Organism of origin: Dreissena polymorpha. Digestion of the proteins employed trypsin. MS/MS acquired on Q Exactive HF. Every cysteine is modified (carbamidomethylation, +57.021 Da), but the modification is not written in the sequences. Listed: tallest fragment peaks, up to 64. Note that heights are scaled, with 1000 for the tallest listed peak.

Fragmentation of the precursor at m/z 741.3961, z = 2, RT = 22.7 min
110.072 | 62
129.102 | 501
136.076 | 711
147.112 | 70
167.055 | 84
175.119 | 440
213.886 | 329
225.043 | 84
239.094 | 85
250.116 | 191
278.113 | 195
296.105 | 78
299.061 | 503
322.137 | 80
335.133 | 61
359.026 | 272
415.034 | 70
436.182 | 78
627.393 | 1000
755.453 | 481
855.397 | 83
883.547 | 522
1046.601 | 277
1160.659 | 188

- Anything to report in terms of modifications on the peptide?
  No reportable modification.

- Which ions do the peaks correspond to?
  175.119  y1
627.393  y5
755.453  y6
883.547  y7
1046.601  y8
1160.659  y9
322.137  b3
436.182  b4
855.397  b7
250.116  internal YN-CO
278.113  internal YN
335.133  internal GYN
136.076  imm(Y)

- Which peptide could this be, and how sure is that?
  TGYNYKQPNLKR 99%

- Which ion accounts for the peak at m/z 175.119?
  For m/z 175.119, the assignment is y1: the last residue (R), charge 1+.